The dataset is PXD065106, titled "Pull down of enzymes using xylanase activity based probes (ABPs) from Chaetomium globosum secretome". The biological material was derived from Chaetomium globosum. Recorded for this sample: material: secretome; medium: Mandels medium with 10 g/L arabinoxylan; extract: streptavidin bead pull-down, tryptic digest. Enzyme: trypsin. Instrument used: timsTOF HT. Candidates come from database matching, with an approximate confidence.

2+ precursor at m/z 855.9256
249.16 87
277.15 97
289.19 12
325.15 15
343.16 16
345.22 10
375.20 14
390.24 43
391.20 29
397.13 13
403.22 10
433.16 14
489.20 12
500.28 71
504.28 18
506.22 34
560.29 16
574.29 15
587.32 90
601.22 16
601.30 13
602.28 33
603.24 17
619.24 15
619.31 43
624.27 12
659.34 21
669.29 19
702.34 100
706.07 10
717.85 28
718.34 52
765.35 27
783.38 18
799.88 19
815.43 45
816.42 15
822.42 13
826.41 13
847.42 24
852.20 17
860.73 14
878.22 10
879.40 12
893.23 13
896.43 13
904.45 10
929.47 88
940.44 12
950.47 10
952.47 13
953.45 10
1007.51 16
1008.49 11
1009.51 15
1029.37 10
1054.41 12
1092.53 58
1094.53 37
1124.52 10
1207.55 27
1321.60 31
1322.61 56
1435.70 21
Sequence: LYINDYNLDSPNAAK
Confidence in the match: near certain
Theoretical neutral mass: 1709.8261 Da | Matched intensity: 63% | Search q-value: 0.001 | Protein's organism: Chaetomium globosum | Order not fixed by the main ion series: L1-Y2, A13-K15
Peak assignments: 289.19 (y3), 403.22 (y4), 500.28 (y5), 587.32 (y6), 702.34 (y7), 815.43 (y8), 929.47 (y9), 1092.53 (y10), 1207.55 (y11), 1321.60 (y12), 717.85 (y13++), 277.15 (b2), 390.24 (b3), 504.28 (b4), 619.31 (b5), 896.43 (b7), 1009.51 (b8), 1124.52 (b9), 343.16 (y7-NH3++), 601.30 (b5-H2O), 602.28 (b5-NH3), 765.35 (b6-NH3), 879.40 (b7-NH3), 249.16 (a2), 847.42 (parent-NH3++), 391.20 (YIN internal), 506.22 (YIND internal)